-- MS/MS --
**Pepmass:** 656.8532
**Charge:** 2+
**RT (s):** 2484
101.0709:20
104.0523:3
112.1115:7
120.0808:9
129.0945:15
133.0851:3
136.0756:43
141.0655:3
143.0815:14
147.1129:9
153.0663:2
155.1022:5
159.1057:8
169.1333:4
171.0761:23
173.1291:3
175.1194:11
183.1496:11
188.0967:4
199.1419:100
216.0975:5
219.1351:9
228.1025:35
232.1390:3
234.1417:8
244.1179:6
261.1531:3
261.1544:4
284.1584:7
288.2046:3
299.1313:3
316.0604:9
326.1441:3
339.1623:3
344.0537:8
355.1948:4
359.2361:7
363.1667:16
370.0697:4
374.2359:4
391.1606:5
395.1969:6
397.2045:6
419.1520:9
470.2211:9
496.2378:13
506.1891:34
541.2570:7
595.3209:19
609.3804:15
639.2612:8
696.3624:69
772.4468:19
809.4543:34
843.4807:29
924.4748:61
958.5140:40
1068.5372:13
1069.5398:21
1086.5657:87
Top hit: [+26.0157]-SIQDAYIHAIR (65%)
Neutral mass: 1311.692 Da
Assignments:
  175.1194 y1 +R
  288.2046 y2 +I
  359.2361 y3 +A
  609.3804 y5 +IH
  772.4468 y6 +Y
  843.4807 y7 +A
  958.5140 y8 +D
  1086.5657 y9 +Q
  355.1948 b3 +[+26.0157]-SIQ
  470.2211 b4 +D
  541.2570 b5 +A
  1068.5372 y9-H2O
  1069.5398 y9-NH3
  199.1419 a2
  101.0709 imm Q
  136.0756 imm Y

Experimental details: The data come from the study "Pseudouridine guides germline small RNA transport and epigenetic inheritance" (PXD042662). Sample source (organism): Arabidopsis thaliana. Proteins were proteolysed with trypsin. Instrument of acquisition: Orbitrap Exploris 480.